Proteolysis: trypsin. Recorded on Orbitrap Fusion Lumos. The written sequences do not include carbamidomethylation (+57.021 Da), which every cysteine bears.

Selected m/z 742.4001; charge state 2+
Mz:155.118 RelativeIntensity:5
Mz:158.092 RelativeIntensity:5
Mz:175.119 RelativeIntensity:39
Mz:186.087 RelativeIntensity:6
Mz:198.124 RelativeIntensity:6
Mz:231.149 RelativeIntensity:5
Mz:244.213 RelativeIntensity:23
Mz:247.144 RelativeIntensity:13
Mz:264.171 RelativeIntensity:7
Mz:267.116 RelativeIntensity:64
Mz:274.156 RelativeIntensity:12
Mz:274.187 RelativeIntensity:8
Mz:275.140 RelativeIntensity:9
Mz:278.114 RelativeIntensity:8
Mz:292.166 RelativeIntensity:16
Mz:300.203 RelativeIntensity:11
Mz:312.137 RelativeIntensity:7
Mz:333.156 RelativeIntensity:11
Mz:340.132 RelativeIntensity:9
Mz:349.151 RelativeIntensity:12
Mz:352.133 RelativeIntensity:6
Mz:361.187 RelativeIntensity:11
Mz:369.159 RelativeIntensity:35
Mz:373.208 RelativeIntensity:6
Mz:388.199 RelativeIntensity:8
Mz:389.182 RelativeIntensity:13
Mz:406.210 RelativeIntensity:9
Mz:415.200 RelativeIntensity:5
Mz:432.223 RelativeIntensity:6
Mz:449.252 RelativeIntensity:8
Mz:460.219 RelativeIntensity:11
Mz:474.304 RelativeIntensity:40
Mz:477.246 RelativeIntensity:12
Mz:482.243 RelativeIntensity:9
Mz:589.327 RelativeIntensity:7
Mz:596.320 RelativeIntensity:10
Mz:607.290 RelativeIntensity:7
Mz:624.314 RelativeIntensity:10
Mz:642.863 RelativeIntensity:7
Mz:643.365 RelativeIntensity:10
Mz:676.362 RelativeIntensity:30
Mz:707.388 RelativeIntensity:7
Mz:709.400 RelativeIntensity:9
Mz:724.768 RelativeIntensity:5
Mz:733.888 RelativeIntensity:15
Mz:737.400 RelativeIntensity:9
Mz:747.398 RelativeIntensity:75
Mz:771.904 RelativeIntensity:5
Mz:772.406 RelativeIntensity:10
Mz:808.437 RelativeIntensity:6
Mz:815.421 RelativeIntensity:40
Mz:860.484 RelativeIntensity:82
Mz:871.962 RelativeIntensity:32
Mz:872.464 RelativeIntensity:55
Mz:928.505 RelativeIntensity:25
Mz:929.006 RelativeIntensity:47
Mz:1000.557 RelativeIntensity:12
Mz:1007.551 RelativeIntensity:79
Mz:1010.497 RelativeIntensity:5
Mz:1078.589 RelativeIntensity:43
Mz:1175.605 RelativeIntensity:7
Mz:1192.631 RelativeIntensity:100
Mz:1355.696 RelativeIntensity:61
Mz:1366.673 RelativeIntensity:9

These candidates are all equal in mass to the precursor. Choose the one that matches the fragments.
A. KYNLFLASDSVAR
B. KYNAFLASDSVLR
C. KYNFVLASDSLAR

Chosen: B (KYNAFLASDSVLR).

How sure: firm, 99%
Fragment assignments: y11 (1192.631), y8 (860.484), y9 (1007.551), y7 (747.398), y12 (1355.696), y10 (1078.589), y4 (474.304), y1 (175.119), y6 (676.362), b2 (292.166), precursor-17(2+) (733.888), b3-17 (389.182), YNA internal (349.151), b2-18 (274.156), b4 (477.246), NAF internal (333.156), b4-17 (460.219), b5 (624.314), a5 (596.320), b6 (737.400), b3 (406.210), a6 (709.400), b2-17 (275.140), b3-18 (388.199), a4 (449.252), YN internal (278.114), y11-17 (1175.605), y5 (589.327), b5-17 (607.290), a2 (264.171), NA internal (186.087), b7 (808.437), b9 (1010.497), y1-17 (158.092)